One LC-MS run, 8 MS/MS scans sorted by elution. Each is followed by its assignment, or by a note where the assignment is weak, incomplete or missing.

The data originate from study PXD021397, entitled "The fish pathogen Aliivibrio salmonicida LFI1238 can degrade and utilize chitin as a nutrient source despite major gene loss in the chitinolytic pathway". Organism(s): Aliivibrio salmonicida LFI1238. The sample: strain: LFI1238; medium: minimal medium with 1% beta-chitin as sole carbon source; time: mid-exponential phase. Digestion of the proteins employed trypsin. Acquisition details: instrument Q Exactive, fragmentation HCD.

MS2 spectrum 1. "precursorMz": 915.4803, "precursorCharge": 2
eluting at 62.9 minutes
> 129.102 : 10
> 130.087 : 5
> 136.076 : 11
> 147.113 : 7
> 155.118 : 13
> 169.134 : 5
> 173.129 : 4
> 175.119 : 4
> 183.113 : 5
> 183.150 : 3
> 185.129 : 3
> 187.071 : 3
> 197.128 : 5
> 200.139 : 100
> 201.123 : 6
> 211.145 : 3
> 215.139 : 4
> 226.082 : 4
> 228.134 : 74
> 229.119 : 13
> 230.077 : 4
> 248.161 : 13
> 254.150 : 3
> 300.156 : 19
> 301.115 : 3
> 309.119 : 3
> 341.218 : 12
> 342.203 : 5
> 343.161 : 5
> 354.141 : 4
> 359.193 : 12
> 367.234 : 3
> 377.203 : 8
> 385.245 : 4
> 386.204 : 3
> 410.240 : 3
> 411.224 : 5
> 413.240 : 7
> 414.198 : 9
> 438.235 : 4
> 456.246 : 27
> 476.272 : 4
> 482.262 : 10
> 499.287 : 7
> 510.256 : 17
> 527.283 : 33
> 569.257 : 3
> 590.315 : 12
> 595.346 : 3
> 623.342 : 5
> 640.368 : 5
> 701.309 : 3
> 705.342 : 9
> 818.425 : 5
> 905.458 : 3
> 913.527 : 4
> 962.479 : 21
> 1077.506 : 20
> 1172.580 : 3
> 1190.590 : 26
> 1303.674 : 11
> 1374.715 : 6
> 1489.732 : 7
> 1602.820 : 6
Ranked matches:
  [Carbamidomethyl]-GIIDAILDGSIDNVETK: uncertain, 60%
Annotation:
129.10  y1-H2O
130.09  y1-NH3
147.11  y1
173.13  int(SI-CO)
183.11  int(SI-H2O)
185.13  int(AI)
187.07  int(DA)
200.14  a2
201.12  int(SI)
228.13  b2
229.12  int(ID)
230.08  int(DN)
248.16  y2
300.16  int(IDA)
341.22  b3
342.20  int(IID)
343.16  int(IDN)
359.19  y3-H2O
377.20  y3
413.24  int(IIDA)
438.24  b4-H2O
456.25  b4
476.27  y4
499.29  a5
527.28  b5
590.32  y5
640.37  b6
705.34  y6
818.43  y7
905.46  y8
962.48  y9
1077.51  y10
1172.58  y11-H2O
1190.59  y11
1303.67  y12
1374.72  y13
1489.73  y14
1602.82  y15

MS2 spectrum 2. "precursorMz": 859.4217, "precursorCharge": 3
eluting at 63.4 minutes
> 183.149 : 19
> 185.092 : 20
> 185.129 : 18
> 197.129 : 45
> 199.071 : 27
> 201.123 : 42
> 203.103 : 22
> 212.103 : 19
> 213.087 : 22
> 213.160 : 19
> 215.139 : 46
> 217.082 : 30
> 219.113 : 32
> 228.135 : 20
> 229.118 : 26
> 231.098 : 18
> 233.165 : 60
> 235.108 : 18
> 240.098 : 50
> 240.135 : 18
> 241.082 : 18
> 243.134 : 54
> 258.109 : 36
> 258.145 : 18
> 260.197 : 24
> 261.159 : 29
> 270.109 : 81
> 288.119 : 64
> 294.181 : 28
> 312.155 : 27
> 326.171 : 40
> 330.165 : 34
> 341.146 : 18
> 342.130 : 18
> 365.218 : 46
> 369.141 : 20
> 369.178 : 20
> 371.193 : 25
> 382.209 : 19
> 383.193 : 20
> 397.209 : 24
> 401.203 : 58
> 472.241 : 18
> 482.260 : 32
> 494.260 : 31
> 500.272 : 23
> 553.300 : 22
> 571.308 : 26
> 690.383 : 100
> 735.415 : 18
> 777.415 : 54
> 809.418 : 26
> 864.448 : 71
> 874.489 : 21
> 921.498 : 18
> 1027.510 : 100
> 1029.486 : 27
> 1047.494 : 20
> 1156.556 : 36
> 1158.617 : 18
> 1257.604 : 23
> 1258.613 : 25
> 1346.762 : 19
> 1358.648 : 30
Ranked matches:
  ASELVAFIEQETTEYSSPVEAFK isolated at M+1: secure, 98%
Annotation:
185.09  int(SP)
197.13  int(PV)
199.07  int(SE-H2O)
201.12  int(VE-CO)
203.10  int(TT)
213.09  int(ET-H2O)
213.16  int(LV)
215.14  int(EL-CO)
217.08  int(SE)
219.11  int(AF)
229.12  int(VE)
231.10  int(ET)
233.17  int(FI-CO)
240.10  int(EQ-H2O)
243.13  int(EL)
258.11  int(EQ)
261.16  int(FI)
270.11  b3-H2O
288.12  b3
294.18  y2
312.16  int(SEL-H2O)
326.17  int(PVE)
330.17  int(SEL)
365.22  y3
371.19  int(IEQ)
383.19  b4-H2O
397.21  int(PVEA)
401.20  b4
482.26  b5-H2O
494.26  y4
500.27  b5
553.30  b6-H2O
571.31  b6
690.38  y6
777.42  y7
864.45  y8
1027.51  y9
1029.49  y18-H2O^2
1156.56  y10
1257.60  y11
1258.61  y11+i
1358.65  y12

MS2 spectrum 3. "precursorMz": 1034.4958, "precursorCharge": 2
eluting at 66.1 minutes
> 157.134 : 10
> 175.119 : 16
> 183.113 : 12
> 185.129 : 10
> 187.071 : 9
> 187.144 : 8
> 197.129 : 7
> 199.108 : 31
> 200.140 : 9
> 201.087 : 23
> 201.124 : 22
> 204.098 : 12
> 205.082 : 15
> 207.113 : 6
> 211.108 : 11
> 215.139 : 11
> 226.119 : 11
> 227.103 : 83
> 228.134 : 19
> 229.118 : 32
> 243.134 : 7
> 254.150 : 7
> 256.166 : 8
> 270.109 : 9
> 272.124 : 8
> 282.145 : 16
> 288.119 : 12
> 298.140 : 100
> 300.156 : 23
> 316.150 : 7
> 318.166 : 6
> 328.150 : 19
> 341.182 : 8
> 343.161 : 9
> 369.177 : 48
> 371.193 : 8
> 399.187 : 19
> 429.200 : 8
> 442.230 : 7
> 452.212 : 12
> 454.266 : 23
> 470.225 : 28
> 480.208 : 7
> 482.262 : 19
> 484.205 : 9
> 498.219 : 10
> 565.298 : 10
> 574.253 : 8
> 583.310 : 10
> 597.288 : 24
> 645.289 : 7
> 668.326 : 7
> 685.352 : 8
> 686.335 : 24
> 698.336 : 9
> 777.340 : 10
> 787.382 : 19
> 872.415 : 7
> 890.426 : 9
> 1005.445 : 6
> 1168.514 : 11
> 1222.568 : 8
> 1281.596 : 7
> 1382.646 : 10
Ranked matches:
  EVAESFNLDYITPEAALN[Deamidated]A: probable, 95%
Annotation:
187.07  y2-H2O
201.12  a2
205.08  y2
211.11  b2-H2O
229.12  b2
256.17  int(AAL)
270.11  int(AES-H2O)
272.12  int(EAA)
282.15  b3-H2O
288.12  int(AES)
298.14  int(PEA)
300.16  b3
318.17  y3
328.15  int(TPE)
343.16  int(NLD)
369.18  int(PEAA)
371.19  y4-H2O
399.19  int(TPEA)
429.20  b4
482.26  int(PEAAL)
498.22  b5-H2O
597.29  int(PEAALN[Deamidated])
645.29  b6-H2O
668.33  y7-H2O
686.34  y7
777.34  b7
787.38  y8
872.42  b8-H2O
890.43  b8
1005.45  b9
1168.51  b10
1281.60  b11
1382.65  b12

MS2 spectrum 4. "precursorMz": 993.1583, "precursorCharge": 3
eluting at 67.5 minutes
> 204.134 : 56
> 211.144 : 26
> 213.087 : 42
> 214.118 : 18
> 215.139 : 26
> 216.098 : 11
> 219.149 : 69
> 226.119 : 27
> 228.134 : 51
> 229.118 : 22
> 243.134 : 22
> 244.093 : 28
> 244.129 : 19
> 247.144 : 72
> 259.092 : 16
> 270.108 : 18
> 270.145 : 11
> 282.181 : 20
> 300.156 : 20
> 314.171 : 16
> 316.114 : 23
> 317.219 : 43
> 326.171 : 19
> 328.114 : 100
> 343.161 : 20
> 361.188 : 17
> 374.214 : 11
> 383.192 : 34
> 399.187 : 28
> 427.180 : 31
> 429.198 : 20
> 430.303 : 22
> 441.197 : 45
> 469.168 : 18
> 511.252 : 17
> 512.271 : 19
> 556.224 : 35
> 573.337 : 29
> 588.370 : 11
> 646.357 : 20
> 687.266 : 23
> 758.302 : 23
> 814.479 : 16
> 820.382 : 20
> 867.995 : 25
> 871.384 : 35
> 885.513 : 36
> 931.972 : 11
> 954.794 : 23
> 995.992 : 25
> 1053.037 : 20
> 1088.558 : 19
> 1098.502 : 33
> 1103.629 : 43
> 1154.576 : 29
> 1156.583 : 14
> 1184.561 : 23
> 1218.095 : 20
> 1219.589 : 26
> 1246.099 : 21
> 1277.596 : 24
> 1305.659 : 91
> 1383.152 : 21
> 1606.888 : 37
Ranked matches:
  LPDDVEMAIEAELDKPMTC[Carbamidomethyl]VESALLGK isolated at M+3: probable, 90%
Annotation:
204.13  y2
211.14  b2
314.17  int(AIE)
317.22  y3
326.17  b3
328.11  int(PDD)
427.18  int(PDDV)
429.20  int(AELD)
430.30  y4
441.20  b4
556.22  int(PDDVE)
588.37  y6
687.27  int(PDDVEM)
871.38  b8
995.99  y18^2
1184.56  b11
1218.10  y22^2
1305.66  y12

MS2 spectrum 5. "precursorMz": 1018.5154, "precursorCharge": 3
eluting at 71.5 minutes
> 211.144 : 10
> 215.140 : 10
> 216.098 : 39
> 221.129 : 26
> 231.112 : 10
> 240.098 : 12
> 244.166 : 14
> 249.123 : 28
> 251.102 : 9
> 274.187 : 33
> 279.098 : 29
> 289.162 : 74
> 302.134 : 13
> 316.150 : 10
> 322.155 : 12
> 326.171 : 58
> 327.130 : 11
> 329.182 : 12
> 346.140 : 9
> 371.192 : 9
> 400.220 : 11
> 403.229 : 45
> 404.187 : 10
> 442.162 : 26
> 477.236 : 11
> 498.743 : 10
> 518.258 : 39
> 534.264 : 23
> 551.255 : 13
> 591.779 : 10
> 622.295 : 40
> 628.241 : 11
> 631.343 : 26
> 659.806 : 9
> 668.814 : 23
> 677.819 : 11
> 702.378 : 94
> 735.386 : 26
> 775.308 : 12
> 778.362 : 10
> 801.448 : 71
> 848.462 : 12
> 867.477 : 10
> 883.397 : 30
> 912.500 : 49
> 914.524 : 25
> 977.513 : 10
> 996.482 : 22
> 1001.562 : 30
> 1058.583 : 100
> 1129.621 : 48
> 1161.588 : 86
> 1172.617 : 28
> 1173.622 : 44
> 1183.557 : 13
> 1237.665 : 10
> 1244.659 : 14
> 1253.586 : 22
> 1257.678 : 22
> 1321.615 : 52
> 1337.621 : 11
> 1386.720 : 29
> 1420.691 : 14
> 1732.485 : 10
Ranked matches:
  M[Oxidation]QHLDEIIAN[Deamidated]ATAEIEQAGSLVALDEVR: favoured, 80%
  M[Oxidation]QHLDEIIANATAEIEQAGSLVALDEVR isolated at M+1: outside chance, 10%
Annotation for the first candidate:
216.10  int(AGS)
274.19  y2
302.13  int(TAE)
329.18  int(AGSL)
371.19  int(IEQ)
403.23  y3
498.74  b8^2
518.26  y4
534.26  b9^2
591.78  b10^2
631.34  y5
668.81  b12-H2O^2
677.82  b12^2
702.38  y6
801.45  y7
883.40  b7
914.52  y8
996.48  b8
1001.56  y9
1058.58  y10
1129.62  y11
1253.59  b11
1257.68  y12
1386.72  y13

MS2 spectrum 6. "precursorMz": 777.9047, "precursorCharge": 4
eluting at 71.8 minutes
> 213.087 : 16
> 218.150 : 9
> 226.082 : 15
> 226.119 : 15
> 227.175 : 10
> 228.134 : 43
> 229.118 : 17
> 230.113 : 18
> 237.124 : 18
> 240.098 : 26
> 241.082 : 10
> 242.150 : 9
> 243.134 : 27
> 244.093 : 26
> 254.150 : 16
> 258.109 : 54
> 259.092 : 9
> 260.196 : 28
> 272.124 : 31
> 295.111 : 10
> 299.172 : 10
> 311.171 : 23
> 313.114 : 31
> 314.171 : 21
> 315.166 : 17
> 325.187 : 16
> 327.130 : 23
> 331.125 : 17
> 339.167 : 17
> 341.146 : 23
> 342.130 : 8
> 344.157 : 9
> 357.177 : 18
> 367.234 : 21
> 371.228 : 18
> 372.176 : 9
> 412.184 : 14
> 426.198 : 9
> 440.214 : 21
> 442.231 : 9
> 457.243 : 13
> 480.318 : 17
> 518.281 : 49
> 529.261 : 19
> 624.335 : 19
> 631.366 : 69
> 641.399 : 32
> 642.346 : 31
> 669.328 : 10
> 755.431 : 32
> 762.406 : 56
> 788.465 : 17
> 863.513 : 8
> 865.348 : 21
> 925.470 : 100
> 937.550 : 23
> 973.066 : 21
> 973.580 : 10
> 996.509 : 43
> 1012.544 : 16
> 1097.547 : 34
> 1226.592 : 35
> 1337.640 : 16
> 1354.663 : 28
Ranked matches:
  ALEQSILLTQNINESVQETAYMIEELK isolated at M+1: probable, 95%
Annotation:
226.08  int(NE-H2O)
227.18  int(IL)
228.13  int(NI)
230.11  int(TQ)
240.10  int(EQ-H2O)
241.08  int(EE-H2O)
243.13  int(LE)
244.09  int(NE)
258.11  int(EQ)
259.09  int(EE)
260.20  y2
295.11  int(YM)
313.11  int(NES-H2O)
314.17  b3
315.17  int(SVQ)
331.13  int(NES)
339.17  int(INE-H2O)
344.16  int(TQN)
357.18  int(INE)
371.23  y3-H2O
372.18  int(IEE)
442.23  b4
457.24  int(LTQN)
518.28  y4
529.26  b5
624.34  b6-H2O
631.37  y5
642.35  b6
755.43  b7
762.41  y6
925.47  y7
996.51  y8
1097.55  y9
1226.59  y10
1337.64  y11-NH3
1354.66  y11

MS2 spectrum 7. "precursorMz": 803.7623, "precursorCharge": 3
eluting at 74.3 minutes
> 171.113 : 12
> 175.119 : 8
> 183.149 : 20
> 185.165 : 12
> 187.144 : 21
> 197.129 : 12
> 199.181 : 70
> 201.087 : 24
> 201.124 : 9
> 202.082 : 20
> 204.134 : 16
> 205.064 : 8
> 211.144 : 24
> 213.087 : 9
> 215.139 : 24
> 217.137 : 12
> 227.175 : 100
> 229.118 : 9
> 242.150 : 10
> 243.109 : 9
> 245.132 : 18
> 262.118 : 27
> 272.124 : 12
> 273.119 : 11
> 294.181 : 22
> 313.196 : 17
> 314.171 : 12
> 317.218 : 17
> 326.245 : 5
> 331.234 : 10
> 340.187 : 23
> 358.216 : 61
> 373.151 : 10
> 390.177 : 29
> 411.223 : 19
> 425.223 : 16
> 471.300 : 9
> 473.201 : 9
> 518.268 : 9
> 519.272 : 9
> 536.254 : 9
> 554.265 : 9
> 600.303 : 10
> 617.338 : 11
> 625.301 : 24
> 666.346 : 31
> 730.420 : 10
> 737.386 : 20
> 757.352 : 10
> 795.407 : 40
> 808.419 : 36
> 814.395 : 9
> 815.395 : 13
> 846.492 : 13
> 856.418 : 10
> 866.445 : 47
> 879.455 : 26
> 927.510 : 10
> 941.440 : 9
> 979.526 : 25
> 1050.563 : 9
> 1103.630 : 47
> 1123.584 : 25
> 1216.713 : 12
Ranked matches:
  IIMLPLEASGLM[Oxidation]GSIAGIAEMFK isolated at M+1: secure, 99%
Annotation:
199.18  a2
227.18  b2
242.15  int(IAG)
294.18  y2
314.17  int(LEA)
340.19  int(PLE)
358.22  b3
411.22  int(PLEA)
425.22  y3
471.30  b4
536.25  y4-H2O
554.27  y4
625.30  y5
795.41  y7
866.45  y8
979.53  y9
1123.58  y11

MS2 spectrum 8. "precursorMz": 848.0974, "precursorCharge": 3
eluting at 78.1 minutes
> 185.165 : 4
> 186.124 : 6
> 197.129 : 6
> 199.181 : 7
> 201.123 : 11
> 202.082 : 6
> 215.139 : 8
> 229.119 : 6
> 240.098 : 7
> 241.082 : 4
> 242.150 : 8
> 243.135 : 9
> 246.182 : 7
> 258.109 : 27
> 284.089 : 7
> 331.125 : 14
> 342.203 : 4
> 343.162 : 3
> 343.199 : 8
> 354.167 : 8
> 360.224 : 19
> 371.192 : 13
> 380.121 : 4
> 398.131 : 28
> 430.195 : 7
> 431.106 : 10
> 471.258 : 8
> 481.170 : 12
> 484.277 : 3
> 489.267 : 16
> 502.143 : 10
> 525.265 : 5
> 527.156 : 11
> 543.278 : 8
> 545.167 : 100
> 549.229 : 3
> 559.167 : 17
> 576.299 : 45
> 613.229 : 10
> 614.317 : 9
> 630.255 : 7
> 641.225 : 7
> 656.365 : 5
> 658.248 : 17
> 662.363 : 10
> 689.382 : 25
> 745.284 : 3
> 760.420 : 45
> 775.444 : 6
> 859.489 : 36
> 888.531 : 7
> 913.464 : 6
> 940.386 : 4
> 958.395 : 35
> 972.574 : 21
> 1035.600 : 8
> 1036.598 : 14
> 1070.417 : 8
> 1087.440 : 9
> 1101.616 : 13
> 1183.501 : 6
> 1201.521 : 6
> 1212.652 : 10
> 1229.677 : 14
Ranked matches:
  AN[Ammonia-loss]DNM[Oxidation]ISNVELIQELVALSENVK: uncertain, 55%
  ANDN[Ammonia-loss]M[Oxidation]ISNVELIQELVALSENVK: outside chance, 15%
Annotation for the first candidate:
201.12  int(IS)
202.08  int(SN)
215.14  int(EL-CO)
229.12  int(VE)
240.10  int(QE-H2O)
242.15  int(IQ)
243.14  int(EL)
246.18  y2
258.11  int(QE)
284.09  b3
331.13  int(SEN)
342.20  int(VEL)
343.16  int(NVE)
343.20  y3-NH3
360.22  y3
371.19  int(IQE)
380.12  b4-H2O
398.13  b4
430.20  int(SNVE)
471.26  y4-H2O
481.17  b5-CH4SO
484.28  int(ELIQ)
489.27  y4
527.16  b5-H2O
545.17  b5
576.30  y5
630.26  a6
641.23  b6-NH3
658.25  b6
689.38  y6
745.28  b7
760.42  y7
859.49  y8
940.39  b9-H2O
958.40  b9
972.57  y9
1070.42  b10-NH3
1087.44  b10
1101.62  y10
1183.50  b11-NH3
1212.65  y11-NH3
1229.68  y11